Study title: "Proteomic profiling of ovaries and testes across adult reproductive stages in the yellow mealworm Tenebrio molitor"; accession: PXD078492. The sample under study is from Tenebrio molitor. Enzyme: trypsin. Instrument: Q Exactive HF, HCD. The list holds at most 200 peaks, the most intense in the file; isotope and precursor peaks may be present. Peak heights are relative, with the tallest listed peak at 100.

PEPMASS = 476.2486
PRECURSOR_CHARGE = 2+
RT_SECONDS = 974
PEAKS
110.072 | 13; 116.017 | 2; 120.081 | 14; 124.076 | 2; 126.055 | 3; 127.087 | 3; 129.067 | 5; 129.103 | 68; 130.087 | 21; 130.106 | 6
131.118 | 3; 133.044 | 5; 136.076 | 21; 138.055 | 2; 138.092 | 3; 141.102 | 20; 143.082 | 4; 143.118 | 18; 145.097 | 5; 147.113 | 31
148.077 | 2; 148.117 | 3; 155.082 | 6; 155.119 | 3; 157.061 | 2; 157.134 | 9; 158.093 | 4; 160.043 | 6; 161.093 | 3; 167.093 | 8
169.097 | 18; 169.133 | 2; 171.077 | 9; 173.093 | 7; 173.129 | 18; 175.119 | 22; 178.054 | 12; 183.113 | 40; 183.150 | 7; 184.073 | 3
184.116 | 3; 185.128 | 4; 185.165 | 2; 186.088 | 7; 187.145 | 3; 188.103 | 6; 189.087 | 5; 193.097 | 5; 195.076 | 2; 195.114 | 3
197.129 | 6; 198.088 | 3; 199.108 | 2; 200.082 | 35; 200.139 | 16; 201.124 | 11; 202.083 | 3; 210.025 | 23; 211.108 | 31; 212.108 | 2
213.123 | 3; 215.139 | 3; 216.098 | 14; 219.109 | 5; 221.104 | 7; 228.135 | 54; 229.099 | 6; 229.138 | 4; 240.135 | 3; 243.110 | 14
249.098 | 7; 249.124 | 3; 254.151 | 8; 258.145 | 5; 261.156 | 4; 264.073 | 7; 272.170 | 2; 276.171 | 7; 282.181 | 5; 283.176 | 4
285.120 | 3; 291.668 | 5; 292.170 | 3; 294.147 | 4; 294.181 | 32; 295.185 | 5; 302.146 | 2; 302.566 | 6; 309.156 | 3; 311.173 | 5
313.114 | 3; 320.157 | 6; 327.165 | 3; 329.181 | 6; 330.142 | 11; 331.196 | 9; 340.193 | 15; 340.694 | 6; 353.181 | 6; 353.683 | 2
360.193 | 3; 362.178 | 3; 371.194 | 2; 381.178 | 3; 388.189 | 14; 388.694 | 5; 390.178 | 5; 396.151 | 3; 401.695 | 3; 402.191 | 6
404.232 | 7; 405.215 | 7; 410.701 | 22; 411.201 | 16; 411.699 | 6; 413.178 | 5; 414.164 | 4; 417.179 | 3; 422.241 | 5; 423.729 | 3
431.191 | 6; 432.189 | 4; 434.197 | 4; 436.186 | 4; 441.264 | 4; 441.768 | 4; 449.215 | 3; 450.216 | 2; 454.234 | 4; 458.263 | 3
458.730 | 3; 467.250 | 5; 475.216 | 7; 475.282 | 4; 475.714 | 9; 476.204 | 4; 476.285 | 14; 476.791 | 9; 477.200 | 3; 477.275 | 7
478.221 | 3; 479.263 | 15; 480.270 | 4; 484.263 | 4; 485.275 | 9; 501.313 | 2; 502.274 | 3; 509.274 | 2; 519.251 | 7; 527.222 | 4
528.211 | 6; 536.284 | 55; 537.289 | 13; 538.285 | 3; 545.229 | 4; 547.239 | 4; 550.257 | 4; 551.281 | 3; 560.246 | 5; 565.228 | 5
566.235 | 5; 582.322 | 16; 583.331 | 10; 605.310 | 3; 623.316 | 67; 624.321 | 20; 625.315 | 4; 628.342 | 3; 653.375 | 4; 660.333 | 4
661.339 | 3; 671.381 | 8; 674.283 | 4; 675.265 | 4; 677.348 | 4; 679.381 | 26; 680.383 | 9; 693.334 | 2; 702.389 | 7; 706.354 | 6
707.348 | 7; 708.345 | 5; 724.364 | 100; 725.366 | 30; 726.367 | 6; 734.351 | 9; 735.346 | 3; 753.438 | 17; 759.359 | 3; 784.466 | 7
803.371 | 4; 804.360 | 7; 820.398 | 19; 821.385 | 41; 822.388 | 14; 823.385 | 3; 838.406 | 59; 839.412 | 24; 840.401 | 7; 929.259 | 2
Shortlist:
* INTSGGQFK	99%
PTMs: none | Elemental formula: C41H66N12O14 | Error: +0.5 ppm | Intensity explained: 50% | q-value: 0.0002 | Protein: Calponin-homology (CH) domain-containing protein (GEV33_013772, A0A8J6L2B6) | Protein positions: 66-74 | Taxon: Tenebrio molitor | Observed mass: 950.483 Da
What each peak is: y1 147.113 | y2 294.181 | y3 422.241 | y4 479.263 | y4++ 240.135 | y5 536.284 | y6 623.316 | y7 724.364 | y8 838.406 | b2 228.135 | b3 329.181 | y1-H2O 129.103 | y1-NH3 130.087 | y2-H2O 276.171 | y3-H2O 404.232 | y3-NH3 405.215 | y6-H2O 605.310 | y7-H2O 706.354 | y8-H2O 820.398 | y8-NH3 821.385 | y8-H2O++ 410.701 | b2-NH3 211.108 | b3-H2O 311.173 | a2 200.139 | GQ-CO internal 158.093 | TS-CO internal 161.093 | TS-H2O internal 171.077 | SGG-H2O internal 184.073 | GQ internal 186.088 | NT-CO internal 188.103 | TS internal 189.087 | NT-H2O internal 198.088 | SGG internal 202.083 | NT internal 216.098 | GGQ internal 243.110 | SGGQ internal 330.142 | GGQF internal 390.178 | immonium F 120.081 | y1-H2O M+1 130.106 | y1 M+1 148.117 | b2 M+1 229.138 | y2 M+1 295.185 | y8-H2O++ M+1 411.201 | y4 M+1 480.270 | y5 M+1 537.289 | y6 M+1 624.321 | y7 M+1 725.366 | y7 M+2 726.367 | y8-NH3 M+1 822.388 | y8-NH3 M+2 823.385 | y8 M+1 839.412